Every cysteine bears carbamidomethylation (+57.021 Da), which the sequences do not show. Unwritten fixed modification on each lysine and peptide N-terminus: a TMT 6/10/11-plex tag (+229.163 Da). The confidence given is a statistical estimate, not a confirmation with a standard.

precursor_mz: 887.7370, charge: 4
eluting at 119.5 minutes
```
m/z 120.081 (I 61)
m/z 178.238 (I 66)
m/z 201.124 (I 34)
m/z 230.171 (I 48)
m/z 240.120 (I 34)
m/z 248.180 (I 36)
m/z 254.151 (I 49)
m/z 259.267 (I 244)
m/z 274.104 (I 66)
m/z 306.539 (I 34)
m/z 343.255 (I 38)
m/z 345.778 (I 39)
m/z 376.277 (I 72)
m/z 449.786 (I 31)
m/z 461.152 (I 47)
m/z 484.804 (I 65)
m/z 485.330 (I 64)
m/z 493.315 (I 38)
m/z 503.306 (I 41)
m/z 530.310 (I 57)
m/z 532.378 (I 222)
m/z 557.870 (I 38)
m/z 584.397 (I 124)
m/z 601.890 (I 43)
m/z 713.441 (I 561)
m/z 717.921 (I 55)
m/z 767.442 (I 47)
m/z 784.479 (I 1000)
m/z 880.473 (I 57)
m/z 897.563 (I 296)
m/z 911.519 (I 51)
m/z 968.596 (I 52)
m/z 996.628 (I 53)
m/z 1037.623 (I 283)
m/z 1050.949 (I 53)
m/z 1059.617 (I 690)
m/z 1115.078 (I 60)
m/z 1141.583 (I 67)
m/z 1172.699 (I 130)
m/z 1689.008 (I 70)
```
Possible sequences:
* IAAVEAIASLVSEDELSADYVIPAPFDKR, 90%
PTMs: only the fixed ones | Monoisotopic mass: 3546.9227 Da | Matched intensity: 75% | Cleavages seen: 11 of 28 | Protein match: Bifunctional malic/malolactic enzyme (ytsJ, O34962) | Taxon: Bacillus subtilis | Measured neutral mass: 3546.919 Da | Order not fixed by the main ion series: S9-D19, Y20-V21, P23-D27, K28-R29
Assignments:
```
m/z 120.081 (I 61) [immonium F]
m/z 178.238 (I 66) [?]
m/z 201.124 (I 34) [internal-SL]
m/z 230.171 (I 48) [cleaved tag]
m/z 240.120 (I 34) [?]
m/z 248.180 (I 36) [?]
m/z 254.151 (I 49) [?]
m/z 259.267 (I 244) [?]
m/z 274.104 (I 66) [internal-SAD]
m/z 306.539 (I 34) [?]
m/z 343.255 (I 38) [b1]
m/z 345.778 (I 39) [?]
m/z 376.277 (I 72) [?]
m/z 449.786 (I 31) [?]
m/z 461.152 (I 47) [internal-SEDE]
m/z 484.804 (I 65) [?]
m/z 485.330 (I 64) [b3]
m/z 493.315 (I 38) [?]
m/z 503.306 (I 41) [?]
m/z 530.310 (I 57) [y7++]
m/z 532.378 (I 222) [y2]
m/z 557.870 (I 38) [?]
m/z 584.397 (I 124) [b4]
m/z 601.890 (I 43) [?]
m/z 713.441 (I 561) [b5]
m/z 717.921 (I 55) [y10++]
m/z 767.442 (I 47) [?]
m/z 784.479 (I 1000) [b6]
m/z 880.473 (I 57) [?]
m/z 897.563 (I 296) [b7]
m/z 911.519 (I 51) [?]
m/z 968.596 (I 52) [b8]
m/z 996.628 (I 53) [?]
m/z 1037.623 (I 283) [b9-H2O]
m/z 1050.949 (I 53) [?]
m/z 1059.617 (I 690) [y7]
m/z 1115.078 (I 60) [?]
m/z 1141.583 (I 67) [?]
m/z 1172.699 (I 130) [y8]
m/z 1689.008 (I 70) [?]
```

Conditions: Sample from Bacillus subtilis PY79. Sample conditions: strain: PY79; material: mature spores; extract: high pH reversed-phase peptide fraction; fraction: 5. The sample was digested using trypsin. Spectra were acquired on Orbitrap Fusion.